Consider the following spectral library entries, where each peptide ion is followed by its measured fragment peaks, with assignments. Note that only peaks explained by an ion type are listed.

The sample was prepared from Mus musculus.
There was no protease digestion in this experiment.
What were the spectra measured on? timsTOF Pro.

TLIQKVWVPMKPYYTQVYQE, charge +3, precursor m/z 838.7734
258.1060	75	y2-H2O
276.1180	44	y2
292.1290	50	int YQ
422.1490	103	y3-NH3
439.1750	142	y3
456.2730	33	b4
525.2300	33	int PYYT
683.4420	135	b6
752.3600	41	int PYYTQV
869.5160	163	b7
874.4770	34	b14^2+
968.5890	679	b8
989.0320	79	b16^2+
1038.5570	127	b17^2+
1111.5670	66	b18-NH3^2+
1120.0940	40	b18^2+
1184.1281	106	b19^2+
1190.5380	33	y9
1196.6801	39	b10
1546.7290	70	y12
1584.8979	47	b13
1959.0341	87	b16-H2O
1977.0560	382	b16
2076.1069	999	b17
2239.1799	654	b18
Match confidence: very high